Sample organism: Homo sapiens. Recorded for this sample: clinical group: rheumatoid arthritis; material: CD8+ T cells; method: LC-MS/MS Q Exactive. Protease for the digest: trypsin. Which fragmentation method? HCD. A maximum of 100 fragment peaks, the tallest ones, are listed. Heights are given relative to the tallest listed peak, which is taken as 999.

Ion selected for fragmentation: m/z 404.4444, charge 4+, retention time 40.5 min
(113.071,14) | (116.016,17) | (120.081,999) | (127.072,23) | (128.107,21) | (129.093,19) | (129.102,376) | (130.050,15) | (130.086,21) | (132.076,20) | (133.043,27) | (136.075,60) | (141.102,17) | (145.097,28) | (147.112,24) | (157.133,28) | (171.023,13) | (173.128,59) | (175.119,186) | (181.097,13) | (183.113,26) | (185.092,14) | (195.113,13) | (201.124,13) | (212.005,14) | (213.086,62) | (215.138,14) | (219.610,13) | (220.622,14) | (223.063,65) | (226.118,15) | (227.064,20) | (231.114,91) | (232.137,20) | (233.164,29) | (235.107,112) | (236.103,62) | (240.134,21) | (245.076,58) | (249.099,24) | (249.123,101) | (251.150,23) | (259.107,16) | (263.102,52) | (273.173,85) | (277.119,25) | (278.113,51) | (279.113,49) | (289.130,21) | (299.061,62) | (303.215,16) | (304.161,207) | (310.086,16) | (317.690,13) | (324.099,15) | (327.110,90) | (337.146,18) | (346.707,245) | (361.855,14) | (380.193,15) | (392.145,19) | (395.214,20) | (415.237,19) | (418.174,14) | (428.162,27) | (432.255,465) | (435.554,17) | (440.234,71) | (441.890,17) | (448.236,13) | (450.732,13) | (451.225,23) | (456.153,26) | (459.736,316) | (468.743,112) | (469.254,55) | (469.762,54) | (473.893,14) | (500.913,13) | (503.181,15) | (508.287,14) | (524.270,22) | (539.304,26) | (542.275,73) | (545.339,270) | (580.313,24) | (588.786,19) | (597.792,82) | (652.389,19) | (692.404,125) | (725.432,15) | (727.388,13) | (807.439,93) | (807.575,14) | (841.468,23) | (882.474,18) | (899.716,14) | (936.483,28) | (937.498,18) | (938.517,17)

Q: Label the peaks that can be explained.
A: y1 = 175.119; y2 = 304.161; y3 = 432.255; y4 = 545.339; y4^2 = 273.173; y5 = 692.404; y5^2 = 346.707; y6 = 807.439; y7 = 936.483; y7^2 = 468.743; y8^2 = 542.275; y8^3 = 361.855; y11^3 = 500.913; y6-H2O^2 = 395.214; y7-H2O^2 = 459.736; y9-H2O^2 = 597.792; int ED-H2O = 227.064; int DF-CO = 235.107; int ED = 245.076; int EF-CO = 249.123; int EF-H2O = 259.107; int DF = 263.102; int EF = 277.119; int C[Carbamidomethyl]K = 289.130; int FED = 392.145; int C[Carbamidomethyl]KE = 418.174; imm F = 120.081; imm C(cam) = 133.043

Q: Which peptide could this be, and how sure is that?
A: NC[Carbamidomethyl]KEFEDFLKER, probability 99%

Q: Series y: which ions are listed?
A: y1, y2, y3, y4, y5, y6, y7, y8 and y11.

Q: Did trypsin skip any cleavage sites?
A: Yes, 2: after K3 and K10.

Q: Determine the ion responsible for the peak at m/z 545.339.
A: mz=545.339; ion=y4; description=the last 4 residues (LKER), charge 1+

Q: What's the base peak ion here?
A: The ion observed at m/z 120.081 is imm F. It represents the immonium ion of phenylalanine.